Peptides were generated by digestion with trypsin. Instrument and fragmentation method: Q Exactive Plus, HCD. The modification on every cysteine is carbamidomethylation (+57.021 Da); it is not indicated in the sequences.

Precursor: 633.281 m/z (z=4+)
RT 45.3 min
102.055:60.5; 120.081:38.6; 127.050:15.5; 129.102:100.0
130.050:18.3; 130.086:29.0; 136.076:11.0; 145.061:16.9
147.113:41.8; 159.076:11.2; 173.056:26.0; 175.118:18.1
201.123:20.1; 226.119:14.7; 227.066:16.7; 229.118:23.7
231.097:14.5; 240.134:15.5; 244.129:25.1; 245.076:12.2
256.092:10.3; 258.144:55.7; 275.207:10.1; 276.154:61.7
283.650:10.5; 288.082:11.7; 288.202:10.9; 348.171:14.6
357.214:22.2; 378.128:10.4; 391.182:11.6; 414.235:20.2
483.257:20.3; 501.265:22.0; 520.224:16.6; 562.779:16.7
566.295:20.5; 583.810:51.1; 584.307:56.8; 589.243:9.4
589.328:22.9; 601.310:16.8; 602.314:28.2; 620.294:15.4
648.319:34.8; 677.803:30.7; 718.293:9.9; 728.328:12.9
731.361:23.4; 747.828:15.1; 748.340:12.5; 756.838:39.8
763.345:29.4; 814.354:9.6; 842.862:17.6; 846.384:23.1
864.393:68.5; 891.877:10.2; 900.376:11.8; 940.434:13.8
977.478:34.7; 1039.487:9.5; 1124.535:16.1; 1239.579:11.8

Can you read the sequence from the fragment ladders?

The precursor has m/z 633.281 and charge 4+, which gives a neutral mass of 2529.095 Da.

y series, read from the C-terminus, beginning at water plus a proton (19.018):
y1 147.113: +128.095 = K
y2 276.154: +129.041 = E
y3 391.182: +115.028 = D
y4 520.224: +129.042 = E
y5 648.319: +128.095 = K
y6 763.345: +115.026 = D
y7 864.393: +101.048 = T
y8 977.478: +113.085 = L/I
y10 1239.579: +262.101 = maybe D + F; order not shown
From the last y ion up to MH+: 1290.52 = an unresolved gap

b series | from N-terminus | start H+ (1.007):
b2 244.129: +243.122 = maybe D + K, or R + S; order not shown
b3 357.214: +113.085 = L/I
b4 414.235: +57.021 = G
b5 501.265: +87.030 = S
b6 602.314: +101.049 = T
b7 731.361: +129.047 = E
b8 846.384: +115.023 = D

Across the two ladders, b 846.384 to the complement of y 1239.579: 445.15 = an unresolved gap

These singly charged ions give only part of the sequence: [243.122]LGSTED[445.15][262.101]LTDKEDEK. L = Leu or Ile.

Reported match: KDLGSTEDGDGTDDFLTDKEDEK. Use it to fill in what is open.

The gap of 243.122 is KD, calculated 243.122.
The gap of 445.15 is GDGTD, calculated 445.144.
The gap of 262.101 is DF, calculated 262.095.
The whole peptide comes to 2529.088 Da, against 2529.095 measured.

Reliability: 0.99
Fragment matches: 102.055 -> imm. E, 120.081 -> imm. F, 127.050 -> internal GS-H2O, 129.102 -> y1-H2O, 130.086 -> y1-NH3, 145.061 -> internal GS, 147.113 -> y1, 159.076 -> internal GT, 173.056 -> internal DG, 201.123 -> internal DL-CO, 226.119 -> b2-H2O, 227.066 -> internal ED-H2O, 229.118 -> internal DL, 231.097 -> internal TE, 244.129 -> b2, 245.076 -> internal ED, 258.144 -> y2-H2O, 276.154 -> y2, 288.082 -> internal DGD, 357.214 -> b3, 378.128 -> internal DDF, 391.182 -> y3, 414.235 -> b4, 483.257 -> b5-H2O, 501.265 -> b5, 520.224 -> y4, 562.779 -> y9++, 584.307 -> b6-H2O, 602.314 -> b6, 620.294 -> y10++, 648.319 -> y5, 677.803 -> y11++, 728.328 -> y12++, 731.361 -> b7, 747.828 -> y13-H2O++, 756.838 -> y13++, 763.345 -> y6, 814.354 -> y14++, 842.862 -> y15++, 846.384 -> b8, 864.393 -> y7, 900.376 -> y16++, 977.478 -> y8, 1239.579 -> y10